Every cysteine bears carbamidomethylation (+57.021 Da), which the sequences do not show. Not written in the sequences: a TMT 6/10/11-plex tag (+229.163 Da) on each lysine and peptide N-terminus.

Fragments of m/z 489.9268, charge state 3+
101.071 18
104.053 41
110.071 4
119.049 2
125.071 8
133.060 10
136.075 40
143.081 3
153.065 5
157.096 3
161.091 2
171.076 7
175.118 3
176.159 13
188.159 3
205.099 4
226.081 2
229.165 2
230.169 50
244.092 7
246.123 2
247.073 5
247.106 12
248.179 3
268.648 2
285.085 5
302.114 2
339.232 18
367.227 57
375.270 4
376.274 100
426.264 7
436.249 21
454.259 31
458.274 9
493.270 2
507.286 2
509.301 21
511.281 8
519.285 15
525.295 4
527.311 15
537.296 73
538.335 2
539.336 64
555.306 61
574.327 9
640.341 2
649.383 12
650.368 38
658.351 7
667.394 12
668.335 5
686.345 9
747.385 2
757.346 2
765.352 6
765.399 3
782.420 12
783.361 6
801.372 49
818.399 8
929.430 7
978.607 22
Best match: HSTMDQYK
P(correct): 99%
Modifications: only the fixed ones; Molecular formula: C58[13C]8H104N14[15N]2O19S; Mass error: -0.5 ppm; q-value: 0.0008; From protein: ELMO domain-containing protein (NEMVEDRAFT_v1g171873, A7SLG8); Protein positions: 482-489; Species: Nematostella vectensis; Precursor neutral mass: 1466.759 Da; Residues whose order the peaks leave open: none
Peak identities:
376.274	y(1)
537.296	b(3)-18
539.336	y(2)
555.306	b(3)
367.227	b(1)
230.169	whole tag
801.372	b(5)
104.053	immonium M
136.075	immonium Y
650.368	y(3)-17
454.259	b(2)
436.249	b(2)-18
101.071	immonium Q
339.232	a(1)
527.311	a(3)
649.383	y(3)-18
667.394	y(3)
782.420	y(4)
686.345	b(4)
244.092	internal DQ
426.264	a(2)
658.351	a(4)
929.430	b(6)
783.361	b(5)-18
247.073	internal MD
668.335	b(4)-18
110.071	immonium H
765.399	y(4)-17

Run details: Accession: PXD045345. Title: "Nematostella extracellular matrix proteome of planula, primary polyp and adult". The sample derives from Nematostella vectensis. Digestion: trypsin. The peptides were measured on Q Exactive.